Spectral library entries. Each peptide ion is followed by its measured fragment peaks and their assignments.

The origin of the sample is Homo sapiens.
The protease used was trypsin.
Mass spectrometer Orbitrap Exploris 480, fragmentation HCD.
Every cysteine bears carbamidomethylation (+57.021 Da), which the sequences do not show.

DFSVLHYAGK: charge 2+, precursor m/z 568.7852
120.081 24 imm. F
129.102 20 y1-18
136.076 15 imm. Y
147.113 8 y1
182.082 10
182.129 48
183.113 13
200.140 8
210.124 42
226.376 7
228.135 97
235.108 49 a2
244.166 11
246.091 41
263.103 11 b2
283.130 7
296.197 8
303.178 11
323.208 17
324.192 58
325.188 21
332.124 10 b3-18
341.166 9
342.148 9
357.123 7
358.210 11
359.174 34
393.214 54
409.258 8
410.241 32
437.251 99 int SVLH
438.237 100 y4
475.267 13
476.250 9
524.310 9
540.297 29
551.265 17
575.296 12 y5
688.380 17 y6
874.480 24 y8
Chance of being right: 90%